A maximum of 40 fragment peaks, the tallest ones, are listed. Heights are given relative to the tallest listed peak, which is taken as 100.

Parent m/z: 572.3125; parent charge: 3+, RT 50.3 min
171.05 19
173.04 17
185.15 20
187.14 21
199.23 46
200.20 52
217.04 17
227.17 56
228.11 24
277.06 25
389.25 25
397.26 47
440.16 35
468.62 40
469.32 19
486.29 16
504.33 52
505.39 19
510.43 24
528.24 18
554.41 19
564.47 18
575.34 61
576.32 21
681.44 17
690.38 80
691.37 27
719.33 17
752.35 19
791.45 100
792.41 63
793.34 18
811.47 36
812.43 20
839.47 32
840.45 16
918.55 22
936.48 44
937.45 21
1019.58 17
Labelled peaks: y3 +LTR 389.25, y4 +D 504.33, y5 +A 575.34, y6 +D 690.38, y7 +T 791.45, y9 +DI 1019.58, b2 +IL 227.17, b8 811.47, y4-H2O 486.29, a2 199.23, b4 or b8-H2O^2 397.26, b5 or y9^2 510.43, y4 isotope 505.39, y5 isotope 576.32, y6 isotope 691.37, y7 isotope 792.41, b8 isotope 812.43
Match: ILVAIADDITDADLTR
Reliability: 99%
Chemical formula: C74H127N19O27
Intensity explained: 56%
Cleavages seen: 8 of 15
Protein: SLH domain-containing protein (Ccel_3398, B8I1Q1)
Organism: Ruminiclostridium cellulolyticum
Stretches of unproven order: V3-D7, L14-R16

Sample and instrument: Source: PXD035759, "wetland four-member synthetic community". Cell pellets lysed in SDS/DTT buffer at 60 °C, TCA/acetone precipitation, filter-aided sample preparation with Trypsin/LysC digestion; 2D-LC-MS/MS, label-free, on an Orbitrap instrument. Sample conditions: organism: Ruminiclostridium cellulolyticum + Desulfovibrio vulgaris + Methanospirillum hungatei + Methanosaeta concilii; strain: H10 + Hildenborough + JF-1 + GP6; material: cells (quad-culture cell pellet); medium: modified VM medium with 10 g/L cellulose. The protease here was trypsin. Instrument used: LTQ Orbitrap Elite. Fragmentation used: HCD. Fragment masses are of low resolution, good to about 0.5 m/z.